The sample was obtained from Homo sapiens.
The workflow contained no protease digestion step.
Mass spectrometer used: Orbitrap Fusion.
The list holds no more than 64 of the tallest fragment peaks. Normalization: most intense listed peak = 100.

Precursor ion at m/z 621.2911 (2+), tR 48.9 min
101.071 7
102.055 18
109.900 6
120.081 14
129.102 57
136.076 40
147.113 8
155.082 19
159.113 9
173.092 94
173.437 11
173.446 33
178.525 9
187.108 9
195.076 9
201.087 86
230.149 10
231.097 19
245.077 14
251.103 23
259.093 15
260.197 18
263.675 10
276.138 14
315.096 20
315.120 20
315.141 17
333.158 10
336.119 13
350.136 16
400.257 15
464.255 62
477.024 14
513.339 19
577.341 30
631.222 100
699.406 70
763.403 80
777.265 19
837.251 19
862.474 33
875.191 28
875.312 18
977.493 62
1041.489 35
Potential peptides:
- AEDYGELGM(ox)KL: very strong
Mods: oxidation on M9 | Elemental formula: C53H84N12O20S | Monoisotopic mass: 1240.5646 Da | Precursor mass error: +2.5 ppm | Bond coverage: 5 of 10 | Neutral mass: 1240.568 Da | Order not fixed by the main ion series: A1-E2, D3-Y4, G5-E6, G8-M9, K10-L11
Assignments: 102.06 E immonium, 136.08 Y immonium, 173.09 a2, 201.09 b2, 260.20 y2, 333.16 int(GM(ox)K), 336.12 int(DYG), 350.14 int(YGE), 400.26 y4-CH4SO, 464.26 y4, 513.34 y5-CH4SO, 577.34 y5, 699.41 y7-CH4SO, 763.40 y7, 862.47 y8-CH4SO, 977.49 y9-CH4SO, 1041.49 y9